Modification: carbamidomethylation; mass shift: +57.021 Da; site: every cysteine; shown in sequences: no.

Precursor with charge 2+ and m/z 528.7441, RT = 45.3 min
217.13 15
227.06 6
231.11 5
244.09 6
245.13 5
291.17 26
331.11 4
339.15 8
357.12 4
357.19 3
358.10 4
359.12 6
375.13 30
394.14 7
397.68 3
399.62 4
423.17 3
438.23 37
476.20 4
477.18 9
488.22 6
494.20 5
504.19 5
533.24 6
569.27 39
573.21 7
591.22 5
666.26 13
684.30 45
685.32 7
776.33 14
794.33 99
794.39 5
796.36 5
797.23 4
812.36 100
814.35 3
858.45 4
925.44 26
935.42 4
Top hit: MIQDMFSGK
P(correct): 0.99
Other candidates: none in contention
Elemental formula: C45H73N11O14S2 | Theoretical neutral mass: 1055.4780 Da | Error: -4.1 ppm | Matched intensity: 58% | Bond coverage: 6 of 8 | Protein match: Pentraxin family member (LOC116063851, A0A8D0CUH9) | Measured neutral mass: 1055.474 Da | Stretches of unproven order: S7-K9
Peak identities: 291.17 [y3]; 438.23 [y4]; 569.27 [y5]; 684.30 [y6]; 812.36 [y7]; 925.44 [y8]; 245.13 [b2]; 488.22 [b4]; 397.68 [y7-H2O²⁺]; 217.13 [a2]; 244.09 [int. QD]; 375.13 [int. QDM]; 394.14 [int. DMF]

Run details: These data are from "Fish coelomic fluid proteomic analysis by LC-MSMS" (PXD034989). The protease here was trypsin. These spectra were measured on timsTOF Pro.